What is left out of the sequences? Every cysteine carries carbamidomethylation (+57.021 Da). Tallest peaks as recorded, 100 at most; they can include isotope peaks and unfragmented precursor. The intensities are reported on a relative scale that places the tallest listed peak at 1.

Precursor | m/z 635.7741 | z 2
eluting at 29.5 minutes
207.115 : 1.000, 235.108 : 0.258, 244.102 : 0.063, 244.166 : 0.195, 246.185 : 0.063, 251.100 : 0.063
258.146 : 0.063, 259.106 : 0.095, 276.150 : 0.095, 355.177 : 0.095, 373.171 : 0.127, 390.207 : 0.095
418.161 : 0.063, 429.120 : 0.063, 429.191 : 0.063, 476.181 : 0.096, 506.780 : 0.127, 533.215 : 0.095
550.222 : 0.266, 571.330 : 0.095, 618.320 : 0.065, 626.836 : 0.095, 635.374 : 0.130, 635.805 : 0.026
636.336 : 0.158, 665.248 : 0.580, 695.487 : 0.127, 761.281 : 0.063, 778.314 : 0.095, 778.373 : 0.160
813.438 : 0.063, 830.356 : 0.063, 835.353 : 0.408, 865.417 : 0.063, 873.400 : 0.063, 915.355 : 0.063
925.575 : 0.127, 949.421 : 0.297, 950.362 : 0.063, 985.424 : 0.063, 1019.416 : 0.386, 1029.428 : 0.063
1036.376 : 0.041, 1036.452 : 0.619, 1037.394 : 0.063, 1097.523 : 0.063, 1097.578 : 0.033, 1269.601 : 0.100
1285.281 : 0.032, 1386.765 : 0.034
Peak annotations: 276.15 is y2; 550.22 is y4; 665.25 is y5; 835.35 is y7; 949.42 is y8; 1036.45 is y9; 235.11 is b2; 258.15 is y2-H2O; 373.17 is y3-NH3; 1019.42 is y9-NH3; 418.16 is b4-H2O; 476.18 is b5-NH3; 207.12 is a2
Proposed sequence: SFSNGLDCNEK [very strong]
Molecular formula: C51H79N15O21S
Precursor error: +3.2 ppm
Matched intensity: 58%
Measured neutral mass: 1269.534 Da
Stretches of unproven order: S1-F2, G5-L6, C8-N9, E10-K11

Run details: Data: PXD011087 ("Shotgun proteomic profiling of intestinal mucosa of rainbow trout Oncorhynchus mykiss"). Sampled organism(s): Oncorhynchus mykiss. Sample details: material: posterior intestinal mucosa; treatment: Yersinia ruckeri biotype 1 (CSF007-82) bath exposure; time: 3 days post exposure; extract: FASP tryptic digest. enzyme=trypsin. The experiment used TripleTOF 5600 as its mass spectrometer.